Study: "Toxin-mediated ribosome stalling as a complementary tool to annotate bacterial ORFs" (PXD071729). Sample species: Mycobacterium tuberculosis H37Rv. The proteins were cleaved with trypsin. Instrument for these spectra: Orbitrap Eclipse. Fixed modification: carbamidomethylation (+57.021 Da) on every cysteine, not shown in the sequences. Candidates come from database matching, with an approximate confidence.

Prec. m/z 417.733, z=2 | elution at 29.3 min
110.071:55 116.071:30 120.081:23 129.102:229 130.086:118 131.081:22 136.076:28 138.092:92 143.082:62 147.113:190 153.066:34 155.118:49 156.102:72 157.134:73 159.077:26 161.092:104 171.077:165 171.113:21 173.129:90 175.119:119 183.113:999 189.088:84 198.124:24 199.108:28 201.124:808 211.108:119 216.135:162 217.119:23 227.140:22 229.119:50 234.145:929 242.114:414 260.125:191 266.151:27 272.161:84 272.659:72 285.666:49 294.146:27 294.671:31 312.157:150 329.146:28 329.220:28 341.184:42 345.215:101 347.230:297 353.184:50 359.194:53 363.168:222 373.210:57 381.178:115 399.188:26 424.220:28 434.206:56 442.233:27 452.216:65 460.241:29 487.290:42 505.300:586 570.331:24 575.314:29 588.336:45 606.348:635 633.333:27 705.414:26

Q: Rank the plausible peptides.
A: EVTSAISK
How sure: 0.99

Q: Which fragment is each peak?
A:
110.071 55 none
116.071 30 none
120.081 23 none
129.102 229 y1-H2O
130.086 118 y1-NH3
131.081 22 SA-CO internal
136.076 28 none
138.092 92 none
143.082 62 none
147.113 190 y1
153.066 34 none
155.118 49 none
156.102 72 none
157.134 73 none
159.077 26 SA internal
161.092 104 TS-CO internal
171.077 165 TS-H2O internal
171.113 21 none
173.129 90 none
175.119 119 none
183.113 999 none
189.088 84 TS internal
198.124 24 none
199.108 28 none
201.124 808 a2
211.108 119 b2-H2O
216.135 162 y2-H2O
217.119 23 y2-NH3
227.140 22 none
229.119 50 b2
234.145 929 y2
242.114 414 TSA-H2O internal
260.125 191 TSA internal
266.151 27 none
272.161 84 SAI internal
272.659 72 none
285.666 49 none
294.146 27 none
294.671 31 y6-H2O++
312.157 150 b3-H2O
329.146 28 none
329.220 28 y3-H2O
341.184 42 none
345.215 101 none
347.230 297 y3
353.184 50 none
359.194 53 VTSA internal
363.168 222 none
373.210 57 TSAI internal
381.178 115 none
399.188 26 b4-H2O
424.220 28 none
434.206 56 none
442.233 27 none
452.216 65 none
460.241 29 none
487.290 42 y5-H2O
505.300 586 y5
570.331 24 none
575.314 29 none
588.336 45 y6-H2O
606.348 635 y6
633.333 27 none
705.414 26 y7

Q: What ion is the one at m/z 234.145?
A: m/z: 234.145 | Ion: y2 | Description: the last 2 residues (SK), charge 1+

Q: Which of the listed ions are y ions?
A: y1, y2, y3, y5, y6 and y7.

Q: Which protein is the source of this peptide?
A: Putative fatty-acid--CoA ligase fadD25 (fadD25, P9WQ45), residues 532 to 539; it is shared, with other genes numbering 1.